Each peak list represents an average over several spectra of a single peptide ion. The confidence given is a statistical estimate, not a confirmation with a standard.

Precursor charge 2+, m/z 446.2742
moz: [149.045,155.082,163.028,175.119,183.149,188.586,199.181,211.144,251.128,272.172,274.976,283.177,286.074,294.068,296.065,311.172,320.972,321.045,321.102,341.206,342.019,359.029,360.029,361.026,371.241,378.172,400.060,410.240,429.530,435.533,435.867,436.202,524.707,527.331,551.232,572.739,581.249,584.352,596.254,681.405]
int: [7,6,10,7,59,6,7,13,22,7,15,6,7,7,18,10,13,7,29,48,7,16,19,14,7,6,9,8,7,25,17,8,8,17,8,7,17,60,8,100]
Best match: PLPGGVVPR (prob. 99%)
Modifications: none; Molecular formula: C41H70N12O10; Matched intensity: 51%; Bonds covered: 6 of 8; Protein match: Galectin-3 (LGALS3, P17931)
Annotated peaks: 175.119 = y1, 272.172 = y2, 371.241 = y3, 527.331 = y5, 584.352 = y6, 681.405 = y7, 341.206 = y7^2+, 211.144 = b2, 183.149 = a2, 155.082 = internal-PG, 311.172 = internal-PGGV, 410.240 = internal-PGGVV

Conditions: Organism(s): Homo sapiens. Spectra were acquired by HCD fragmentation.